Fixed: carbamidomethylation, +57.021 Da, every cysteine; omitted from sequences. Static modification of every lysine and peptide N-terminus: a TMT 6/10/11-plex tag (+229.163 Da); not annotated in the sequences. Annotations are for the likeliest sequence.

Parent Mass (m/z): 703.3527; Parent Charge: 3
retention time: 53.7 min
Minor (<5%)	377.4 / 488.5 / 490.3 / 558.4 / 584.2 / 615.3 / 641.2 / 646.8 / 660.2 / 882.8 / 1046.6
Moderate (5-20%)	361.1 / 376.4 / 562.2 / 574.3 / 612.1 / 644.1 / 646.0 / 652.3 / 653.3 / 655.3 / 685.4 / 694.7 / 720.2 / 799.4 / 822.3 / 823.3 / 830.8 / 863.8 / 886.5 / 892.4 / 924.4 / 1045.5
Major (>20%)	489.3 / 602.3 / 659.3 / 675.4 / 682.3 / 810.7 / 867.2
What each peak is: y1 376.4, y2 489.3, y3 652.3, y4 799.4, y5 886.5, y9++ 644.1, b5 822.3, b8++ 562.2, b9++ 612.1, b10++ 655.3, b12++ 810.7, b13++ or y13-H2O++ 867.2, y1 isotope 377.4, b5 isotope 823.3
Possible peptides:
  QCSGCPGM[+15.9949]VSFYIK - 0.90
Molecular formula: C86[13C]8H148N20[15N]2O26S3
Calculated mass: 2107.0306 Da
Precursor error: +2.7 ppm
Matched intensity: 31%
Backbone bonds with an ion: 7 of 13
From protein: Cystathionine gamma-lyase (Cth, Q8VCN5)
Location: 305-318
Organism: Mus musculus
Precursor neutral mass: 2107.036 Da
Residues whose order the peaks leave open: Q1-C5, P6-M8

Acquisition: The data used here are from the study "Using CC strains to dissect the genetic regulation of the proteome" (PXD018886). Origin (species): Mus musculus. The sample: material: liver; strain: Collaborative Cross inbred strains (mixed); mixed: 10 Collaborative Cross mice of both sexes plus pooled reference channel. The protein sample was treated with trypsin for digestion. MS instrument: Orbitrap Fusion Lumos | fragmentation: CID. Fragment tolerance: 0.5 m/z.